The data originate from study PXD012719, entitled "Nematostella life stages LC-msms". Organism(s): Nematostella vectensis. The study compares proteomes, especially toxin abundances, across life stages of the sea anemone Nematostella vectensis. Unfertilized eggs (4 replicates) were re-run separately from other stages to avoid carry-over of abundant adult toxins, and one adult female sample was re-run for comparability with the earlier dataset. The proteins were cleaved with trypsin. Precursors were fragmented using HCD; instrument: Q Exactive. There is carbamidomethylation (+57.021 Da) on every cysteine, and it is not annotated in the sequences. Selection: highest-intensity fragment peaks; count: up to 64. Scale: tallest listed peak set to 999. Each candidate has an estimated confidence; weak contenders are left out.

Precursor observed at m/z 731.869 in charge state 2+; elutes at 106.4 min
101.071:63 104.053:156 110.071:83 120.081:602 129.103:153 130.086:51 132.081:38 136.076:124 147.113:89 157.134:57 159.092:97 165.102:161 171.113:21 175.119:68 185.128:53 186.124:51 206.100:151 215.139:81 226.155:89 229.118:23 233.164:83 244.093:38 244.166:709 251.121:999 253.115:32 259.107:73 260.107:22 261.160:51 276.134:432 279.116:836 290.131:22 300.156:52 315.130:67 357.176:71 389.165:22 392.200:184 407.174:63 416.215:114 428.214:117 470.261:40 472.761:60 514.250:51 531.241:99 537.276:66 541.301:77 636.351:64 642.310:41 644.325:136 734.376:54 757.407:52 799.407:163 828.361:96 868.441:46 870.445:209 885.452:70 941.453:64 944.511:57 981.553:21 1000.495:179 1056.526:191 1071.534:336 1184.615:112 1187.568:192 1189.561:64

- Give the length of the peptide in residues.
  The peptide is 13 residues long.

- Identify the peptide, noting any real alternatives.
  MFIADQLLDGDPK (confidence 99%)

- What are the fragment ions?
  {"101.071": "imm. Q", "104.053": "imm. M", "120.081": "imm. F", "129.103": "y1-H2O", "130.086": "y1-NH3", "147.113": "y1", "157.134": "internal IA-CO", "185.128": "internal IA", "226.155": "y2-H2O", "229.118": "internal LD", "233.164": "internal FI-CO", "244.093": "internal DQ", "244.166": "y2", "251.121": "a2", "261.160": "internal FI", "279.116": "b2", "300.156": "internal IAD", "315.130": "internal ADQ", "357.176": "internal DQL", "392.200": "b3", "416.215": "y4", "428.214": "internal IADQ", "470.261": "internal DQLL", "531.241": "y5", "644.325": "y6", "757.407": "y7", "868.441": "y8-NH3", "1000.495": "y9", "1071.534": "y10", "1184.615": "y11"}